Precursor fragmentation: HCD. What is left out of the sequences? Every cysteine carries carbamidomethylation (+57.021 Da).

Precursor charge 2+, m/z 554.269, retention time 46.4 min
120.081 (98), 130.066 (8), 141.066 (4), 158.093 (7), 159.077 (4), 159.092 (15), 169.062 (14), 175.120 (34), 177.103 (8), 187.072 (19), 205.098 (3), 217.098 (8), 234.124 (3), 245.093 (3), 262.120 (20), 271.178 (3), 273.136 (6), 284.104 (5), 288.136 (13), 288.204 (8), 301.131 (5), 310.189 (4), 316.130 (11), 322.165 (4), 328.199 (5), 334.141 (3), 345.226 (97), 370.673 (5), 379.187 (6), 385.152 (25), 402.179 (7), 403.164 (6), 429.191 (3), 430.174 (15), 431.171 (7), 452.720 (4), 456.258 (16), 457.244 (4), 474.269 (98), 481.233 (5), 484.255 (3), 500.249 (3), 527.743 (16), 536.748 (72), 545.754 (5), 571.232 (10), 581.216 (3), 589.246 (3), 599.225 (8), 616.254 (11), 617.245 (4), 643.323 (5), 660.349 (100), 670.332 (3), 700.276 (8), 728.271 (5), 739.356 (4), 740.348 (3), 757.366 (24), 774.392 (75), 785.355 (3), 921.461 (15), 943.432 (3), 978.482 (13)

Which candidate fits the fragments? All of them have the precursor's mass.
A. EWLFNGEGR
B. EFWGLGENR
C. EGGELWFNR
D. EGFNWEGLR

D fits best.

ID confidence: 99%
Fragment assignments: y5 (660.349) | imm. F (120.081) | y4 (474.269) | y3 (345.226) | y6 (774.392) | y1 (175.120) | y6-NH3 (757.366) | int(FN) (262.120) | b2 (187.072) | y4-H2O (456.258) | b4-H2O (430.174) | imm. W (159.092) | y7 (921.461) | b2-H2O (169.062) | y8 (978.482) | b5-H2O (616.254) | b3-H2O (316.130) | int(GF-CO) (177.103) | y2 (288.204) | y1-NH3 (158.093) | y6-NH3++ (379.187) | int(NW-CO) (273.136) | y5-NH3 (643.323) | parent-NH3++ (545.754) | y3-NH3 (328.199) | int(NW) (301.131) | y8-NH3++ (481.233) | y4-NH3 (457.244) | y7-NH3++ (452.720) | y5-NH3++ (322.165) | a2 (159.077) | int(GF) (205.098) | b3 (334.141) | y2-NH3 (271.178) | int(FN-CO) (234.124)